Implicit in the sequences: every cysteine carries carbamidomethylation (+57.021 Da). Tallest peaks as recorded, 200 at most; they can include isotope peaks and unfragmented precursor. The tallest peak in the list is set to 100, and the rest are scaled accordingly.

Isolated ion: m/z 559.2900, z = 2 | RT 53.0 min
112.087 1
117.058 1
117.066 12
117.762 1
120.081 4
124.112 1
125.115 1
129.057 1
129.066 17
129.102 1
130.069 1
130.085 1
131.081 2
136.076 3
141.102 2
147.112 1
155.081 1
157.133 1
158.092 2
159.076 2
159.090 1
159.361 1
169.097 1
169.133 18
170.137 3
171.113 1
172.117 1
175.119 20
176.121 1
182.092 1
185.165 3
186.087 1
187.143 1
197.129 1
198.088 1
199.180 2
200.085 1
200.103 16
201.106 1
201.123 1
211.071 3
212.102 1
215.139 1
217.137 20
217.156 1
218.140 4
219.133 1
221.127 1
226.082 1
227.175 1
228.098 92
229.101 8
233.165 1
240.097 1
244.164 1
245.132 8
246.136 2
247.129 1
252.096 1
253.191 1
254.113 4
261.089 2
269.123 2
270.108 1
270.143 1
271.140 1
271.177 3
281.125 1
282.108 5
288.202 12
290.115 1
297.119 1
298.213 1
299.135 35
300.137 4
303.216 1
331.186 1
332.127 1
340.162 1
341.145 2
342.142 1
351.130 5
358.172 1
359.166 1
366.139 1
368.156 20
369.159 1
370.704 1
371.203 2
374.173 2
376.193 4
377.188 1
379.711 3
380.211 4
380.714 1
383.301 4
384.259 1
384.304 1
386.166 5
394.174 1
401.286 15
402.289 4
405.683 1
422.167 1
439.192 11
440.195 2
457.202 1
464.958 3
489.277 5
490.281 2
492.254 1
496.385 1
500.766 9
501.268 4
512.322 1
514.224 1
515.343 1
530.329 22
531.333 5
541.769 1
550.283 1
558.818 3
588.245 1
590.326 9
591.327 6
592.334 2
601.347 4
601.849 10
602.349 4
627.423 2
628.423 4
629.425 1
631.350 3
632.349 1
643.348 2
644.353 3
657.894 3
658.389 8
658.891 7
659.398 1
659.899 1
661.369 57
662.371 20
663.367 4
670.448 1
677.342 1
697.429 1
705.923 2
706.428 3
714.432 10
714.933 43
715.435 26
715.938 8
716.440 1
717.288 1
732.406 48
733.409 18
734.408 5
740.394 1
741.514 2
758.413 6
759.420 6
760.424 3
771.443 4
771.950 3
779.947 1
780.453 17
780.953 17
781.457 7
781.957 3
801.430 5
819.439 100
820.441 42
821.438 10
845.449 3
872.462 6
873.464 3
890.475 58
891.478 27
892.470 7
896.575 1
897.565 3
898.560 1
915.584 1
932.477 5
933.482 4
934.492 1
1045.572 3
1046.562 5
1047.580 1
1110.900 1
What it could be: {"[Acetyl]-GQASAMELLR": 0.99}
PTMs: acetylation on the N-terminus; Formula: C46H80N14O16S; Calculated mass: 1116.5597 Da; Cleavages seen: 8 of 9; Source protein: Solute carrier family 22 member 6 (SLC22A6, Q4U2R8); Protein positions: 322-331; Taxon: Homo sapiens; Measured neutral mass: 1116.565 Da; Residues the ladder does not order: G1-Q2
Labelled peaks: y1 at 175.119 | y2 at 288.202 | y3 at 401.286 | y4 at 530.329 | y5 at 661.369 | y5++ at 331.186 | y6 at 732.406 | y7 at 819.439 | y8 at 890.475 | b2 at 228.098 | b3 at 299.135 | b4 at 386.166 | b5 at 457.202 | b6 at 588.245 | b7 at 717.288 | y1-NH3 at 158.092 | y2-NH3 at 271.177 | y3-NH3 at 384.259 | y4-H2O at 512.322 | y7-H2O at 801.430 | y8-H2O at 872.462 | y9-H2O++ at 500.766 | b2-NH3 at 211.071 | b3-H2O at 281.125 | b3-NH3 at 282.108 | b4-H2O at 368.156 | b5-H2O at 439.192 | a2 at 200.103 | a3 at 271.140 | a4 at 358.172 | precursor-H2O++ at 550.283 | internal AS-CO at 131.081 | internal AS at 159.076 | internal LL-CO at 199.180 | internal LL at 227.175 | internal ME at 261.089 | internal SAM at 290.115 | internal AME at 332.127 | internal MEL at 374.173 | imm(R-NH3) at 112.087 | y1 isotope at 176.121 | a2 isotope at 201.106 | b2 isotope at 229.101 | b3 isotope at 300.137 | b4-H2O isotope at 369.159 | y3 isotope at 402.289 | b5-H2O isotope at 440.195 | y9-H2O++ isotope at 501.268 | y4 isotope at 531.333 | y5 isotope at 662.371 | y6 isotope at 733.409 | y6 2nd isotope at 734.408 | y7 isotope at 820.441 | y7 2nd isotope at 821.438 | y8-H2O isotope at 873.464 | y8 isotope at 891.478

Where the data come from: The sample was prepared from Homo sapiens. Digestion was done with trypsin. Fragmentation mode: HCD.